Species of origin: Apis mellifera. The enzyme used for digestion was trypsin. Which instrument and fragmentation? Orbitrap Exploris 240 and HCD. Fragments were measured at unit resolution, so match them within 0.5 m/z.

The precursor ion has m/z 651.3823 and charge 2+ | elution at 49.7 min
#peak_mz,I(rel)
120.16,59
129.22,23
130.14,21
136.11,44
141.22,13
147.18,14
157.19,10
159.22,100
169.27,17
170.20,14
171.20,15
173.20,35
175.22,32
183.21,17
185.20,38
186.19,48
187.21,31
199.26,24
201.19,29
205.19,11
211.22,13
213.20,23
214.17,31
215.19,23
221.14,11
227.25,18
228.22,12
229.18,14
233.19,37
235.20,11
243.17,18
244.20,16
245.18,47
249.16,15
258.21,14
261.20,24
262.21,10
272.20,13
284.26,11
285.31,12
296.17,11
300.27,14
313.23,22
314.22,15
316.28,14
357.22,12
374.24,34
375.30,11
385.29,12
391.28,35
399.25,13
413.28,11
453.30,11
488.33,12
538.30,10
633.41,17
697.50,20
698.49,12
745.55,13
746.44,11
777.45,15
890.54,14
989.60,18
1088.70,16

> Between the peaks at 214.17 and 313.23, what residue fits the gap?
The gap equals 99.06 and corresponds to valine (V), which has a residue mass of 99.07.

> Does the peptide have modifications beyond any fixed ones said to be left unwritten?
No, nothing to report.

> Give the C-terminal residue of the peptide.
Arginine, symbol R.

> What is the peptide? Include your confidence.
NVVVLVEQVFR (0.99)

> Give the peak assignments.
imm. F	120.16
y1-H2O	157.19
y1	175.22
a2	186.19
b2	214.17
a3	285.31
b3-NH3	296.17
b3	313.23
y6	777.45
y7	890.54
y8	989.60
y9	1088.70

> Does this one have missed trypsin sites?
It has none.

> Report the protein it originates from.
Uncharacterized protein LOC408493 (408493, A0A7M7R2Q4), residues 67 to 77.

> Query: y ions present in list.
y1, y6, y7, y8 and y9.